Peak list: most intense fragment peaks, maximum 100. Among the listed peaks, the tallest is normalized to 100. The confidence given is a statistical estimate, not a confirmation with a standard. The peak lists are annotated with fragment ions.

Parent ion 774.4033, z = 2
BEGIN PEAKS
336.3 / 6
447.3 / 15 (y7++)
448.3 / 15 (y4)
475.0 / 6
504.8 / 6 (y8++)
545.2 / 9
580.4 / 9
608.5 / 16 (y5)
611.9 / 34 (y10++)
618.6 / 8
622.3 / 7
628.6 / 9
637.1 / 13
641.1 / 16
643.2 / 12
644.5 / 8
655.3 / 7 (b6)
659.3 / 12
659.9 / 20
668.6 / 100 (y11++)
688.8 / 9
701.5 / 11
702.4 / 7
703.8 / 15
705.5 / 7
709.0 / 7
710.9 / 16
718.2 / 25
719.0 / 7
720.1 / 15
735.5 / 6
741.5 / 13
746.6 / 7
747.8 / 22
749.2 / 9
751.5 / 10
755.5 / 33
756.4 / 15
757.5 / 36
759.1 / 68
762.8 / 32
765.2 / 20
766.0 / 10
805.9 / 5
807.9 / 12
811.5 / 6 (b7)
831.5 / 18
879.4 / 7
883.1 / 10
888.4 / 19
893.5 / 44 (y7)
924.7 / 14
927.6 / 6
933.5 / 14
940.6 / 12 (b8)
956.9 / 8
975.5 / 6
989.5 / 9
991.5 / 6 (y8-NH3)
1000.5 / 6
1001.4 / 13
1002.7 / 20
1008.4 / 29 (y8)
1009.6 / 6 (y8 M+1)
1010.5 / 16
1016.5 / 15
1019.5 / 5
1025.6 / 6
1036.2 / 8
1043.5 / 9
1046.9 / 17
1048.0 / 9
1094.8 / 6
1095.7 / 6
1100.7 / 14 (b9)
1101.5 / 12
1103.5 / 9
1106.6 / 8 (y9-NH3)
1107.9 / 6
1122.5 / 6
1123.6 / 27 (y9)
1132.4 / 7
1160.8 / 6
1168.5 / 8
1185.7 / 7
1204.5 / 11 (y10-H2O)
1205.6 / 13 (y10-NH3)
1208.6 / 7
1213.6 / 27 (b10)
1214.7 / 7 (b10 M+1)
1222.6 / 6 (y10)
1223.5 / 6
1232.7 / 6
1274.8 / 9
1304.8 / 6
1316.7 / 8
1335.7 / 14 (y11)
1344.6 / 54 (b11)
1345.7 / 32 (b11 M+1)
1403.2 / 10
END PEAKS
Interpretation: IVLVDDREC[+57.0215]LMGK (confident)
Modified residues: carbamidomethylation on C9
Share of listed intensity explained: 36%
Bonds covered: 10 of 12
Source protein: Phosphoribosylformylglycinamidine synthase (Pfas, D4AB17)
Residues: 598-610
Taxon: Rattus norvegicus
Residues whose order the peaks leave open: I1-V2, G12-K13

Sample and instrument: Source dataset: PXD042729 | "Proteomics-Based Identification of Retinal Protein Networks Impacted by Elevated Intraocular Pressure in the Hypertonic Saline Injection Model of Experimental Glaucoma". Sample from Rattus norvegicus. Experimental condition: strain: Brown Norway; material: retina. Proteolysis: trypsin. Tandem mass spectra were obtained on LTQ Orbitrap Velos. MS2 resolution: low (0.5 m/z tolerance).